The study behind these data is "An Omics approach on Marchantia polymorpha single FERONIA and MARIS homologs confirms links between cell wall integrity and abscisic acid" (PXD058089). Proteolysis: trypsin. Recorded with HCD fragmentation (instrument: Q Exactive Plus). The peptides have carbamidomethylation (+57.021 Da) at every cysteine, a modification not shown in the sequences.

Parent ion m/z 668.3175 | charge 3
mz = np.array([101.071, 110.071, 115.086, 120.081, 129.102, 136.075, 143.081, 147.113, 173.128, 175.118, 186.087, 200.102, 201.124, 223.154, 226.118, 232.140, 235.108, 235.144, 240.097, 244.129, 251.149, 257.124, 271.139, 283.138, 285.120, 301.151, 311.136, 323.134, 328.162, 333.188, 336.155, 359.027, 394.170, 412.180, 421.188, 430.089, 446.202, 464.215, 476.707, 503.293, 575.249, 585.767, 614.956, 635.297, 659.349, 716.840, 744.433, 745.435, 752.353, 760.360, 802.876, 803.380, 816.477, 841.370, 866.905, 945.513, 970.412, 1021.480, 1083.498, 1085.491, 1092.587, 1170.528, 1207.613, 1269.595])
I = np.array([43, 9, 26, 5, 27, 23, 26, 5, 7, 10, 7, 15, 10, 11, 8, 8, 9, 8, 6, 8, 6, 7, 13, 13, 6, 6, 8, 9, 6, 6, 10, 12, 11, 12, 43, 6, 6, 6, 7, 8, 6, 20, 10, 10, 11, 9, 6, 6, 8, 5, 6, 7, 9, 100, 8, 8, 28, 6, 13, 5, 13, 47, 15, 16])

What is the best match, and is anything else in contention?
  AAQGATAYVSLEPCNHTGR 0.99

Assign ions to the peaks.
imm(Q): 101.071
imm(H): 110.071
a2: 115.086
imm(Y): 136.075
b2: 143.081
internal SL-CO: 173.128
y1: 175.118
internal QG: 186.087
internal AQ: 200.102
internal SL: 201.124
internal ATA-H2O: 226.118
y2: 232.140
internal AY: 235.108
internal ATA: 244.129
internal AQG: 257.124
b3: 271.139
internal GATA: 301.151
b4-NH3: 311.136
b4: 328.162
y3: 333.188
internal TAY: 336.155
y7-H2O++: 412.180
y7++: 421.188
y8-H2O++: 476.707
y10++: 585.767
y11++: 635.297
y12++: 716.840
y13++: 752.353
y14++: 802.876
y14++ M+1: 803.380
y7: 841.370
y16++: 866.905
y8: 970.412
y9: 1083.498
y10: 1170.528
y11: 1269.595